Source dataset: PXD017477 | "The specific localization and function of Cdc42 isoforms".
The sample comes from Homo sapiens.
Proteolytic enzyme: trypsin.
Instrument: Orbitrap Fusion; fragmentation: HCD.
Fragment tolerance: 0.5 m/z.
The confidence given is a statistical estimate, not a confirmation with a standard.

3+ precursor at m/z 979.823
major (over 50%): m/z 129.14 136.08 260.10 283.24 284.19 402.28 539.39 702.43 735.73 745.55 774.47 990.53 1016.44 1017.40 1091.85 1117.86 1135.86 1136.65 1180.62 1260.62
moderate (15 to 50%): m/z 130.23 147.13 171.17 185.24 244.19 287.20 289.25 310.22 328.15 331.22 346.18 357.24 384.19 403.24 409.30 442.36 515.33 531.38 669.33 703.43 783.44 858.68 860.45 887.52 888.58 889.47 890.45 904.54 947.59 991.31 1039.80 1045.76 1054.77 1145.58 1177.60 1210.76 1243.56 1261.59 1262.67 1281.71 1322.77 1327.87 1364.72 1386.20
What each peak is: 402.28 -> y4 | 136.08 -> Y immonium | 129.14 -> y1-H2O | 1016.44 -> y9 | 1260.62 -> y11 | 990.53 -> y17^2 | 774.47 -> y7 | 147.13 -> y1 | 1145.58 -> y10 | 887.52 -> y8 | 1261.59 -> y11 M+1 | 289.25 -> y3 | 171.17 -> b2 | 1327.87 -> y22^2 | 531.38 -> y5 | 403.24 -> y4 M+1
Call: GLIFYINHSLYENLDEELNEELAAK
Confidence in the match: near certain
Alternatives: none in contention
Molecular formula: C133H201N31O44 | Share of listed intensity explained: 29% | Cleavages seen: 12 of 24